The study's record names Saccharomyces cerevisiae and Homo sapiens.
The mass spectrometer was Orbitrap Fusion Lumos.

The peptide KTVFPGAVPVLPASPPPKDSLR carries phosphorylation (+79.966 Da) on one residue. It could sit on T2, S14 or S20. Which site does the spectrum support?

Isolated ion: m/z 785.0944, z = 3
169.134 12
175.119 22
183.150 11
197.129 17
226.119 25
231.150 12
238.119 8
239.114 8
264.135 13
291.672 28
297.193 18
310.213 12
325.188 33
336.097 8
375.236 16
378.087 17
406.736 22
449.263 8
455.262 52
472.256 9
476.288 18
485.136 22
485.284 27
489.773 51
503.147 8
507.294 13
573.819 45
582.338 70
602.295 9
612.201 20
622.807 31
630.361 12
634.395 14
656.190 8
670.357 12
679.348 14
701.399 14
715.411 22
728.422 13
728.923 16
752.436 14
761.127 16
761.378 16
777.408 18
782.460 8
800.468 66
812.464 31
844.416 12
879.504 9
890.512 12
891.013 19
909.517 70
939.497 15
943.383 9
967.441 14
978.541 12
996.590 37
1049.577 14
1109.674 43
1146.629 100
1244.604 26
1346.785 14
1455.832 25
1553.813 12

Supporting ion data: y8(2+) at 455.262, y7 at 812.464 and y8 at 909.517. Fit: S14, not S20. ion(s): b8 at 800.468, b10 at 996.590 and b11 at 1109.674 | fits: S14 | does not fit: T2. The modification lies on S14, hence KTVFPGAVPVLPAS[Phospho]PPPKDSLR.

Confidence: 0.99
Assignments: 175.12 -> y1 +R, 375.24 -> y3 +SL, 715.41 -> y6 +PKD, 812.46 -> y7 +P, 406.74 -> y7(2+), 909.52 -> y8 +P, 455.26 -> y8(2+), 1244.60 -> y11 +PAS[Phospho], 622.81 -> y11(2+), 679.35 -> y12(2+) +L, 1553.81 -> y14 +PV, 777.41 -> y14(2+), 939.50 -> y18(2+), 476.29 -> b4, 630.36 -> b6 +PG, 701.40 -> b7 +A, 800.47 -> b8 +V, 449.26 -> b9(2+) +P, 996.59 -> b10 +V, 1109.67 -> b11 +L, 472.26 -> y4-H2O, 1049.58 -> y10-H3PO4, 1146.63 -> y11-H3PO4, 573.82 -> y11-H3PO4(2+), 1455.83 -> y14-H3PO4, 728.42 -> y14-H3PO4(2+), 890.51 -> y18-H3PO4(2+), 782.46 -> b8-H2O, 879.50 -> b9-H2O, 1346.79 -> b14-H3PO4, 752.44 -> precursor-H3PO4(3+), 169.13 -> internal VP-CO, 197.13 -> internal VP, 226.12 -> internal PGA, 310.21 -> internal PVL, 325.19 -> internal PGAV, 336.10 -> internal PAS[Phospho], 728.92 -> y14-H3PO4(2+) 13C, 891.01 -> y18-H3PO4(2+) 13C